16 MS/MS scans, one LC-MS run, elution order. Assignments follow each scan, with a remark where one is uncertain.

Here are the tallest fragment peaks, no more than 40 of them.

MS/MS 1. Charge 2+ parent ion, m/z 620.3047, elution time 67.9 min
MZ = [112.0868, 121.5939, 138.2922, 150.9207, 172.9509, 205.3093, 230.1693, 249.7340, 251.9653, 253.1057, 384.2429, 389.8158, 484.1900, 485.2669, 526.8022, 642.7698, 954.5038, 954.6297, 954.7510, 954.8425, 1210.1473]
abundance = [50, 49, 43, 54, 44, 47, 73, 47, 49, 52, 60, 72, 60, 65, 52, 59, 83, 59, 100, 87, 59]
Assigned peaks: nothing assigned
Rank 1: no reliable match

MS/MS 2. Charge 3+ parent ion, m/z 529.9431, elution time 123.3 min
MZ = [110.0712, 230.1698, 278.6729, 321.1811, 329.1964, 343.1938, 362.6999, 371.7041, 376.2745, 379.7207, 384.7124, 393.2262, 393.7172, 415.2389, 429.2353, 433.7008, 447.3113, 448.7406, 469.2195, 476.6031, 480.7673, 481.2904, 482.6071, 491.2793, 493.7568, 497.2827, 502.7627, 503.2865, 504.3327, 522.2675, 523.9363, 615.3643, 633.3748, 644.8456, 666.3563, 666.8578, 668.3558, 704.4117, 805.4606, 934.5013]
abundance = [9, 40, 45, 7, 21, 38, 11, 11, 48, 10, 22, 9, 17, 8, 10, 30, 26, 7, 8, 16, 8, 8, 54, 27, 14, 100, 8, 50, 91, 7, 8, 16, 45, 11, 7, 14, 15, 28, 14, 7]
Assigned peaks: intact tag at 230.1698; b3-H3PO4++ at 278.6729; b4-H3PO4++ at 343.1938; y1+ at 376.2745; b5-H3PO4++ at 393.7172; b6-H3PO4++ at 429.2353; b5-H2O++ at 433.7008; y2+ at 447.3113; b6-H2O++ at 469.2195; b7-H3PO4++ at 493.7568; parent-H3PO4+++ at 497.2827; y3+ at 504.3327; b8-H3PO4++ at 522.2675; parent-H2O+++ at 523.9363; y4-H2O+ at 615.3643; y4+ at 633.3748; y5+ at 704.4117; y6+ at 805.4606; y7+ at 934.5013
Rank 1: [+229.1629]-RTS[+79.9663]ETAEGAK[+229.1629] (prob. 85%) / [+229.1629]-RT[+79.9663]SETAEGAK[+229.1629] (prob. 10%)
The site of the modification is ambiguous.

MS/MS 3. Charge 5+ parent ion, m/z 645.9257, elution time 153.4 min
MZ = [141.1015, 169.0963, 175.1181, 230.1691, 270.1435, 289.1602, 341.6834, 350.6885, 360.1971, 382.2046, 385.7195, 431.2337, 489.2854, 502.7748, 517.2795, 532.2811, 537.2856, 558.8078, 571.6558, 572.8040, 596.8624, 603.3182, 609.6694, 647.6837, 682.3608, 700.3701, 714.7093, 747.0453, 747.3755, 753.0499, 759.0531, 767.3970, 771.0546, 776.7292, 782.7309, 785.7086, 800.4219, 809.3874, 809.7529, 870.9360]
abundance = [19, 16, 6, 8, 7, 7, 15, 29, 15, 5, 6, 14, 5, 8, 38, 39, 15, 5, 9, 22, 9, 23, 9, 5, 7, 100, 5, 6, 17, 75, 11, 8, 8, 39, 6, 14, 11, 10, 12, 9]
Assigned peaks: int. AP-CO at 141.1015; int. AP at 169.0963; y1+ at 175.1181; intact tag at 230.1691; int. PAT at 270.1435; y3+ at 289.1602; y8-H2O++ at 341.6834; y8++ at 350.6885; y4+ at 360.1971; b5++ at 385.7195; y5+ at 431.2337; a3+ at 489.2854; b7++ at 502.7748; b3+ at 517.2795; y6+ at 532.2811; b8-H3PO4++ at 537.2856; b9-H3PO4++ at 572.8040; y7+ at 603.3182; y8-H2O+ at 682.3608; y8+ at 700.3701; b17+++ at 785.7086; b18+++ at 809.3874
Rank 1: [+229.1629]-SAEPRPHS[+79.9663]APNK[+229.1629]NNSNDAVPATAAGGR picked at isotope +1 (prob. 90%)

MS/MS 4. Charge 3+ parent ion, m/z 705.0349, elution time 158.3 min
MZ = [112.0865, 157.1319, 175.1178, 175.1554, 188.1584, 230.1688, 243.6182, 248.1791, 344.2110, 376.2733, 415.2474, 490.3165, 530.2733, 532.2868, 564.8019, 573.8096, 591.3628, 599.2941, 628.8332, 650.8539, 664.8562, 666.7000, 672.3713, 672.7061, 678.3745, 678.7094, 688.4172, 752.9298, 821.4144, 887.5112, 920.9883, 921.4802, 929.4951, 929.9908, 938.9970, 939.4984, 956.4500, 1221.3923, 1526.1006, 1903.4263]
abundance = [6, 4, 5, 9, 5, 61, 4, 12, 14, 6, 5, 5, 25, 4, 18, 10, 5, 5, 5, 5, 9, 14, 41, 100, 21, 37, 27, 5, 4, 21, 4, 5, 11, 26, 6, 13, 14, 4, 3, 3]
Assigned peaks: intact tag at 230.1688; b1+ at 344.2110; y1+ at 376.2733; b2+ at 415.2474; y2+ at 490.3165; b3+ at 530.2733; b7-H3PO4++ at 564.8019; y3+ at 591.3628; b4-H3PO4+ at 599.2941; b9-H3PO4++ at 628.8332; parent-H3PO4+++ at 672.3713; y4+ at 688.4172; y7+ at 887.5112
Rank 1: [+229.1629]-NADS[+79.9663]GK[+229.1629]N[+0.9840]GAAPTNK[+229.1629] (prob. 90%)

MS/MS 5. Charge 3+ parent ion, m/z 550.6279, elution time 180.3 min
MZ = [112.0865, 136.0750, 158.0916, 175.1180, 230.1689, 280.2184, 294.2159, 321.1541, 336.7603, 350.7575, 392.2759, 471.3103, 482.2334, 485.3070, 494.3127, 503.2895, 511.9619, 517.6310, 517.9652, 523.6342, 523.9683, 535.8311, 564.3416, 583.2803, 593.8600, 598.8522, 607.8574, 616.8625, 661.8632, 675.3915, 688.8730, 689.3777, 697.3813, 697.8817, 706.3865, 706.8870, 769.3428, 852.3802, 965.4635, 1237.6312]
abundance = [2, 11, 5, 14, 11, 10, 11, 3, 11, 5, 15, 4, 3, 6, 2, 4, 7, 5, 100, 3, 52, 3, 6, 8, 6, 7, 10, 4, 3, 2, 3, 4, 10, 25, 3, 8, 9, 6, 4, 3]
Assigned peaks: R-NH3 immonium at 112.0865; Y immonium at 136.0750; y1-NH3+ at 158.0916; y1+ at 175.1180; intact tag at 230.1689; b1++ at 294.2159; y2-NH3+ at 321.1541; b2++ at 350.7575; b3-H3PO4++ at 392.2759; y4+ at 482.2334; b5-H3PO4++ at 485.3070; parent-H3PO4+++ at 517.9652; b6-H3PO4++ at 535.8311; b7-H3PO4++ at 564.3416; y5+ at 583.2803; b8-H3PO4++ at 607.8574; y7+ at 769.3428; y8-H3PO4+ at 852.3802; y9-H3PO4+ at 965.4635
Rank 1: [+229.1629]-K[+229.1629]LT[+79.9663]GETGSYR (prob. 98%)

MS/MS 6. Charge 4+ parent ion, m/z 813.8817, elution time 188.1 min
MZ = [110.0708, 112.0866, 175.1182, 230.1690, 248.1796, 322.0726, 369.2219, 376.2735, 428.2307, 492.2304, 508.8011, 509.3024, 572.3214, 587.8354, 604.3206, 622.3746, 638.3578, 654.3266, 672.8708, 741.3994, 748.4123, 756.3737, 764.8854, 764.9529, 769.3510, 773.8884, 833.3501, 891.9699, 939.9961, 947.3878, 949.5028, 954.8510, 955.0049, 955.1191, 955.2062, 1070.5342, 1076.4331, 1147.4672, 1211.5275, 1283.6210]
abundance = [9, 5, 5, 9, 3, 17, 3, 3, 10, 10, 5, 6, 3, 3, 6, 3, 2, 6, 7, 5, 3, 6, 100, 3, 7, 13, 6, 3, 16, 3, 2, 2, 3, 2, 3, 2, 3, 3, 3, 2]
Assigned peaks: H immonium at 110.0708; R-NH3 immonium at 112.0866; y1+ at 175.1182; intact tag at 230.1690; y3+ at 369.2219; b2-CH4SO+ at 428.2307; b2+ at 492.2304; y9++ at 508.8011; y9++ isotope at 509.3024; y11++ at 587.8354; y5+ at 622.3746; y12++ at 638.3578; b4-CH4SO+ at 654.3266; y13-H3PO4++ at 672.8708; y14-H3PO4++ at 741.3994; b5-CH4SO+ at 769.3510; b5+ at 833.3501; y18-H3PO4++ at 939.9961; b7+ at 947.3878; b8+ at 1076.4331; b9+ at 1147.4672; b10-CH4SO+ at 1211.5275
Rank 1: [+229.1629]-M[+15.9949]DPEDGGEAQPTAQHS[+79.9663]TASPPTVPRPPR picked at isotope +1 (prob. 90%) / [+229.1629]-M[+15.9949]DPEDGGEAQPTAQHST[+79.9663]ASPPTVPRPPR picked at isotope +1 (prob. 5%)
The site of the modification is ambiguous.

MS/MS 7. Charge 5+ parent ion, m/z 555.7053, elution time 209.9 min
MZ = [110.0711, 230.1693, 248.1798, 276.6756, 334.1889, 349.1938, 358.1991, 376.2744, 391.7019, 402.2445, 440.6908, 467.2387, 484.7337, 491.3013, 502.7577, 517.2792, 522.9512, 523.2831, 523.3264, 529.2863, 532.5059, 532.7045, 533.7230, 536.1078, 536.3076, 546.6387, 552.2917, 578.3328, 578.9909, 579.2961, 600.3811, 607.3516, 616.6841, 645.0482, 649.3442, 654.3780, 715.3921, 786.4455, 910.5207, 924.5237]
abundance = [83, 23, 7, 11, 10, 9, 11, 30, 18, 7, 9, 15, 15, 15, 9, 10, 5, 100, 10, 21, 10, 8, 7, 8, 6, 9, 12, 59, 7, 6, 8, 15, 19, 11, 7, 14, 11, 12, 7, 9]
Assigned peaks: H immonium at 110.0711; intact tag at 230.1693; b3-H3PO4++ at 276.6756; y4-H2O++ at 349.1938; y4++ at 358.1991; y1+ at 376.2744; b6-H3PO4++ at 467.2387; y2+ at 491.3013; b7-H3PO4++ at 502.7577; b8-H3PO4++ at 552.2917; y3+ at 578.3328; b13+++ at 579.2961; b15+++ at 649.3442; y4+ at 715.3921; y6-NH3+ at 924.5237
Rank 1: [+229.1629]-RPS[+79.9663]EHDAVPLRPAPLLHSDK[+229.1629] picked at isotope +1 (prob. 99%)

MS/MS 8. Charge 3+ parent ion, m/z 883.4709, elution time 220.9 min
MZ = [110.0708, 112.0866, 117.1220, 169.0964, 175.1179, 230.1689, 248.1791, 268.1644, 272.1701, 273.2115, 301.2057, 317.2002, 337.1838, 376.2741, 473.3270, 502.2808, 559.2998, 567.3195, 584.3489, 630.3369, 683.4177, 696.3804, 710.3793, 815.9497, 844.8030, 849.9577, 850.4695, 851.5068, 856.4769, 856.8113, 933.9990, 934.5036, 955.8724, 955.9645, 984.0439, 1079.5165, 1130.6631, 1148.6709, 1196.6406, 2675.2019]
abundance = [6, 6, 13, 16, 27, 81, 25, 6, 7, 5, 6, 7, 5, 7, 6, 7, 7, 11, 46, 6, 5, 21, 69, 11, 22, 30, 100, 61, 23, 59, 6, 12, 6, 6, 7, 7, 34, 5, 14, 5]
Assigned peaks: R-NH3 immonium at 112.0866; int. PA at 169.0964; y1+ at 175.1179; intact tag at 230.1689; int. PAV at 268.1644; b1+ at 317.2002; b4+ at 502.2808; b5+ at 559.2998; y6-NH3+ at 567.3195; y6+ at 584.3489; b6+ at 630.3369; y7+ at 683.4177; b13++ at 710.3793; b16-H3PO4++ at 849.9577; parent-H3PO4+++ at 850.4695; y9+ at 851.5068; b18-H3PO4++ at 933.9990; b18-H3PO4++ isotope at 934.5036; y12-H3PO4+ at 1130.6631
Rank 1: [+229.1629]-SGGAGAGGGSSSK[+229.1629]PLS[+79.9663]PAVPAVAAR picked at isotope +1 (prob. 90%)

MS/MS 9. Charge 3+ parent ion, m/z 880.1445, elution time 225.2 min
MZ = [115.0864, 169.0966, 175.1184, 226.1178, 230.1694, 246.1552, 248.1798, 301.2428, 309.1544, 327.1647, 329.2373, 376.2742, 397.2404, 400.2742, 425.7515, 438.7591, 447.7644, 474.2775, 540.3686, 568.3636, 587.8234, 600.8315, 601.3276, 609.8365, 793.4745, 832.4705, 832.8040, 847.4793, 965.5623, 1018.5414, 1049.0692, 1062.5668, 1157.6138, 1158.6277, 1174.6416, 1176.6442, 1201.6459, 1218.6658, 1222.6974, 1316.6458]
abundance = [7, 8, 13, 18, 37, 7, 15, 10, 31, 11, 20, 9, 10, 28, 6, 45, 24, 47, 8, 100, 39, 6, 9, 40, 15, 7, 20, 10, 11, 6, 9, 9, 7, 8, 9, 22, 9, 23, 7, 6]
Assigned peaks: y1+ at 175.1184; intact tag at 230.1694; y2+ at 246.1552; a1+ at 301.2428; int. PQT-H2O at 309.1544; int. PQT at 327.1647; b1+ at 329.2373; b2+ at 400.2742; a4+ at 540.3686; b4+ at 568.3636; y13-H3PO4++ at 609.8365; b6+ at 793.4745; b8+ at 965.5623; y13-H3PO4+ at 1218.6658; b11+ at 1222.6974; y13+ at 1316.6458
Rank 1: [+229.1629]-VAPAPQTAVSAVPPAAGGVRPTS[+79.9663]AR picked at isotope +1 (prob. 65%) / [+229.1629]-VAPAPQTAVSAVPPAAGGVRPT[+79.9663]SAR picked at isotope +1 (prob. 25%)
The site of the modification is ambiguous.

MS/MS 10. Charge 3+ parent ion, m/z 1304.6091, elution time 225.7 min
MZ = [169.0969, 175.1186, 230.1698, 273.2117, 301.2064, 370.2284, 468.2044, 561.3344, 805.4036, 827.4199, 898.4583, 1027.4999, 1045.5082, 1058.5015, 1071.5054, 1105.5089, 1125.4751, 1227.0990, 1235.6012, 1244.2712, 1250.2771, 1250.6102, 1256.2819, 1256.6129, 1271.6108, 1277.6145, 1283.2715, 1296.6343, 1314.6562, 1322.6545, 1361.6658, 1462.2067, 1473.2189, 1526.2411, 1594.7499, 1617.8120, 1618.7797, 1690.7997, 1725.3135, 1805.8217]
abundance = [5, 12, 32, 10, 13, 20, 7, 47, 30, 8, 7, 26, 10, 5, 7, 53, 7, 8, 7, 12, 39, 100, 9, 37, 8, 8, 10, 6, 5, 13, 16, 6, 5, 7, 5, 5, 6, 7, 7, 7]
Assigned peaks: int. PA at 169.0969; y1+ at 175.1186; intact tag at 230.1698; a1+ at 273.2117; b1+ at 301.2064; b2-H3PO4+ at 370.2284; b2+ at 468.2044; y5+ at 561.3344; y7+ at 805.4036; b9-H3PO4+ at 827.4199; b10-H3PO4+ at 898.4583; b11-H3PO4+ at 1027.4999; y11+ at 1105.5089; b11+ at 1125.4751; parent-H3PO4+++ at 1271.6108; b14-H3PO4+ at 1296.6343; y19+ at 1805.8217
Rank 1: [+229.1629]-AS[+79.9663]GSGGAGAAEPATPLTPM[+15.9949]RPSGTGVSDAGGDEDVVTSR picked at isotope +1 (prob. 90%)

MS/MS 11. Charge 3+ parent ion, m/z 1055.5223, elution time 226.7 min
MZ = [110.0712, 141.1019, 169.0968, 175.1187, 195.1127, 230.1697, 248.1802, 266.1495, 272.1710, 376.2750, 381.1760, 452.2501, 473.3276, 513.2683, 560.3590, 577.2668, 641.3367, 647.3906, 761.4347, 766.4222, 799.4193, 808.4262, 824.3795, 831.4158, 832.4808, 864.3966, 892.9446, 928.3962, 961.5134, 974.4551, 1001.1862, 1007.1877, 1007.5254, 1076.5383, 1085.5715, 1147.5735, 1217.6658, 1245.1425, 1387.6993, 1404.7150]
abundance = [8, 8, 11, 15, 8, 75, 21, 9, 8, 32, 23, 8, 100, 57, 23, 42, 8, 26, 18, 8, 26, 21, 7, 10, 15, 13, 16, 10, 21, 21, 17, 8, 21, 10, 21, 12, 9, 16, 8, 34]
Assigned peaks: int. PA-CO at 141.1019; int. PA at 169.0968; int. PP at 195.1127; intact tag at 230.1697; int. PPA at 266.1495; y3-NH3++ at 272.1710; y1+ at 376.2750; int. PPAN[+0.9840] at 381.1760; int. PPGVT at 452.2501; y2+ at 473.3276; y3+ at 560.3590; b3-H3PO4+ at 577.2668; b10-H3PO4++ at 641.3367; y4+ at 647.3906; y5+ at 761.4347; b14-H3PO4++ at 831.4158; b5-CH4SO+ at 864.3966; y16++ at 892.9446; b5+ at 928.3962; y7+ at 961.5134; y8+ at 1076.5383; y9+ at 1147.5735; y23++ at 1245.1425; y12-NH3+ at 1387.6993; y12+ at 1404.7150
Rank 1: [+229.1629]-MM[+15.9949]S[+79.9663]PRPPGVTPPAN[+0.9840]GSLADEANSSPK[+229.1629] picked at isotope +1 (prob. 80%) / [+229.1629]-M[+15.9949]MS[+79.9663]PRPPGVTPPANGSLADEANSSPK[+229.1629] picked at isotope +2 (prob. 5%)

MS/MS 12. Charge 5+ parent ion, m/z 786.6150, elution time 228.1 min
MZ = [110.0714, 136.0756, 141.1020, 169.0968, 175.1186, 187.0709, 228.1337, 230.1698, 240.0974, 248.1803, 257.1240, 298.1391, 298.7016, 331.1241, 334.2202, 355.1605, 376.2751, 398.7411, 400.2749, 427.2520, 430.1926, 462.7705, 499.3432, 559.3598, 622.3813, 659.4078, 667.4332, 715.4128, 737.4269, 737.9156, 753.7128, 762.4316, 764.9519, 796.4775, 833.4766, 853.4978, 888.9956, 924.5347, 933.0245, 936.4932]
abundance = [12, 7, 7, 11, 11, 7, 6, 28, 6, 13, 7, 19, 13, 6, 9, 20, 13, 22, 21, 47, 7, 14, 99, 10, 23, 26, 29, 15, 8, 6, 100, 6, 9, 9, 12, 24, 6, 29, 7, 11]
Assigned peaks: H immonium at 110.0714; int. PA-CO at 141.1020; int. PA at 169.0968; int. EG at 187.0709; int. VQ at 228.1337; intact tag at 230.1698; int. QQ at 257.1240; int. PAE at 298.1391; int. GASD at 331.1241; int. PAEG at 355.1605; y1+ at 376.2751; b2+ at 400.2749; int. SDVQ at 430.1926; b3+ at 499.3432; y5++ at 559.3598; y7-H3PO4++ at 622.3813; y3+ at 659.4078; b5+ at 667.4332; y9-H3PO4++ at 715.4128; y10-H3PO4++ at 764.9519; b6+ at 796.4775; y11-H3PO4++ at 833.4766; b7+ at 853.4978; b8+ at 924.5347; y13-H3PO4++ at 933.0245
Rank 1: [+229.1629]-AVVPAEGAVGASDVQQQQAQHVADGS[+79.9663]TK[+229.1629]PWK[+229.1629] picked at isotope +2 (prob. 80%) / [+229.1629]-AVVPAEGAVGASDVQQQQAQHVADGST[+79.9663]K[+229.1629]PWK[+229.1629] picked at isotope +2 (prob. 10%)
The site of the modification is ambiguous.

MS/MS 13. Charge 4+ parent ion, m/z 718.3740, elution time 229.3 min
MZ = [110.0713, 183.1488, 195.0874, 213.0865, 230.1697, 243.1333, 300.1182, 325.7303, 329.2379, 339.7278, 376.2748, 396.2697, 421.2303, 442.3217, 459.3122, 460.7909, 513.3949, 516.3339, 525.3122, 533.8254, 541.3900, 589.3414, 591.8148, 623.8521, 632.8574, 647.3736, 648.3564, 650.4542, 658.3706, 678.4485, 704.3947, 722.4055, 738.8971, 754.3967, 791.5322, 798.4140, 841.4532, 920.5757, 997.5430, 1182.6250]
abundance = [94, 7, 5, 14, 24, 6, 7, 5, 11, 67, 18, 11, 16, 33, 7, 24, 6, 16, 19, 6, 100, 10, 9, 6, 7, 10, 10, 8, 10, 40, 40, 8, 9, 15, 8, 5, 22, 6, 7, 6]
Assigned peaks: H immonium at 110.0713; int. HG at 195.0874; int. PD at 213.0865; intact tag at 230.1697; int. IE at 243.1333; int. SPD at 300.1182; b1+ at 329.2379; b4++ at 339.7278; y1+ at 376.2748; b5++ at 396.2697; y6-H3PO4++ at 421.2303; b2+ at 442.3217; y2-H3PO4+ at 459.3122; b6++ at 460.7909; a3+ at 513.3949; y3-H3PO4+ at 516.3339; b7++ at 525.3122; b3+ at 541.3900; b8++ at 589.3414; y10-H3PO4++ at 591.8148; b9-H2O++ at 623.8521; b9++ at 632.8574; y4-H3PO4+ at 647.3736; y11-H3PO4++ at 648.3564; a4+ at 650.4542; b4+ at 678.4485; y5-H3PO4+ at 704.3947; b11++ at 738.8971; y13-H3PO4++ at 754.3967; b5+ at 791.5322; y6-H3PO4+ at 841.4532; b6+ at 920.5757; y8-H3PO4+ at 997.5430; y10-H3PO4+ at 1182.6250
Rank 1: [+229.1629]-VLVHIEEQSPDIGQGVHGMGT[+79.9663]K[+229.1629] picked at isotope +1 (prob. 99%)

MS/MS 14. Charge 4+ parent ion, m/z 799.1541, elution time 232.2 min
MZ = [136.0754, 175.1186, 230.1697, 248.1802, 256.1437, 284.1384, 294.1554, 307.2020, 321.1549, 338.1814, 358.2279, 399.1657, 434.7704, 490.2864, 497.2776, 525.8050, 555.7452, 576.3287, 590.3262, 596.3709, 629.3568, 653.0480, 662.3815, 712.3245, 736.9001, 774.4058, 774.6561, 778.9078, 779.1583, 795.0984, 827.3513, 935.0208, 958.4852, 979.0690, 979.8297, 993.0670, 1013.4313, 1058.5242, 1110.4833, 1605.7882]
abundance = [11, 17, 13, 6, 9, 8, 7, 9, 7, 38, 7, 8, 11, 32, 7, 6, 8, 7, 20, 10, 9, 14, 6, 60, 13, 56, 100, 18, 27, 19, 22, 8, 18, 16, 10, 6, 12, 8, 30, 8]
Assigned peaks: Y immonium at 136.0754; y1+ at 175.1186; intact tag at 230.1697; int. PW-CO at 256.1437; int. PW at 284.1384; b3++ at 307.2020; y2-NH3+ at 321.1549; y2+ at 338.1814; b1+ at 358.2279; int. PWD at 399.1657; b6-H3PO4++ at 490.2864; b7-H3PO4++ at 525.8050; y9++ at 555.7452; b8-H3PO4++ at 590.3262; b3-NH3+ at 596.3709; y6+ at 712.3245; parent-H3PO4++++ at 774.4058; parent-H3PO4++++ isotope at 774.6561; y7+ at 827.3513; y17++ at 958.4852; b16-H3PO4++ at 993.0670; y8+ at 1013.4313; y19++ at 1058.5242; y9+ at 1110.4833; y14+ at 1605.7882
Rank 1: [+229.1629]-QVRPWT[+79.9663]AEPGRPLVSVPWDGTSEYR picked at isotope +1 (prob. 99%)

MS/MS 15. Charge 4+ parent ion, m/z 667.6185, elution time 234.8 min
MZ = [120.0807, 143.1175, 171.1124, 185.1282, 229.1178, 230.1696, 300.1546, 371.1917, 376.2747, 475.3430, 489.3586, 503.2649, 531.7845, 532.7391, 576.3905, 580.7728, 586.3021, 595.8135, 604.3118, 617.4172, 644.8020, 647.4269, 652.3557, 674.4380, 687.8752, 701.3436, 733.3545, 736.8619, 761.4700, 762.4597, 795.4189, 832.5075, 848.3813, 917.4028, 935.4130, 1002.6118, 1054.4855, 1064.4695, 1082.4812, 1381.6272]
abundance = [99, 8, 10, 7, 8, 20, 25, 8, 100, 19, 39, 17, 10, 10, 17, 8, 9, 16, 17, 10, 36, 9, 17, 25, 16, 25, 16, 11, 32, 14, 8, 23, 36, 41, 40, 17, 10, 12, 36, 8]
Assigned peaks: F immonium at 120.0807; int. AV-CO at 143.1175; int. AV at 171.1124; int. IA at 185.1282; int. DL at 229.1178; intact tag at 230.1696; int. IAD at 300.1546; int. ADLA at 371.1917; y1+ at 376.2747; y2+ at 489.3586; b3+ at 503.2649; b4-H2O+ at 586.3021; b4+ at 604.3118; y3+ at 617.4172; y4+ at 674.4380; b5+ at 733.3545; y5+ at 761.4700; y6+ at 832.5075; b6+ at 848.3813; b7-H2O+ at 917.4028; b7+ at 935.4130; y8+ at 1002.6118; a8+ at 1054.4855; b8-H2O+ at 1064.4695; b8+ at 1082.4812; b11+ at 1381.6272
Rank 1: [+229.1629]-SGETEDSFIADLAVGLASGQIK[+229.1629] picked at isotope +1 (prob. 90%)

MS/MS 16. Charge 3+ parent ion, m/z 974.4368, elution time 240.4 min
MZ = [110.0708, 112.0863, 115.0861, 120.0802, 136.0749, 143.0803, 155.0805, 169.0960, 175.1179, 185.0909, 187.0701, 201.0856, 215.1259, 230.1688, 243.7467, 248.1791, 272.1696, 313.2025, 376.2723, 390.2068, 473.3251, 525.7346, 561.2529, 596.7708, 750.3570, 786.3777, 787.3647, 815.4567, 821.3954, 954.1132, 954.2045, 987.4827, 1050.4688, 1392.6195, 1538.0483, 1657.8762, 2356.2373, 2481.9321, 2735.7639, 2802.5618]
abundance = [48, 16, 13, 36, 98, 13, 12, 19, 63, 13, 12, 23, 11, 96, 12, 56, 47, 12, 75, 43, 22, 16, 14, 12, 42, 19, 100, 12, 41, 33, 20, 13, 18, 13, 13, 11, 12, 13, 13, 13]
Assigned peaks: R-NH3 immonium at 112.0863; int. AA-CO at 115.0861; F immonium at 120.0802; Y immonium at 136.0749; int. AA at 143.0803; int. PG at 155.0805; y1+ at 175.1179; int. DA at 187.0701; int. AE at 201.0856; intact tag at 230.1688; y4+ at 390.2068; b6+ at 750.3570; y9+ at 787.3647; b7+ at 821.3954; y11+ at 987.4827; b10+ at 1050.4688; b14+ at 1392.6195
Rank 1: [+229.1629]-GGAYGDAGGDAAEAVES[+79.9663]FSLPGGAN[+0.9840]GASR (prob. 90%)

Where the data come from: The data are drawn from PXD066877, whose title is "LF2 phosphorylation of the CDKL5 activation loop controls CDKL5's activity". The specimen is from Chlamydomonas reinhardtii. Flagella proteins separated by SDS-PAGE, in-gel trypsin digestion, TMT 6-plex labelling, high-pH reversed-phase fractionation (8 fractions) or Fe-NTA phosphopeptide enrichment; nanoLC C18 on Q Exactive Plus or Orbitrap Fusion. Sample conditions: method: TMT 6-plex, Q Exactive Plus. The digestion used trypsin. Peptide fragmentation: HCD.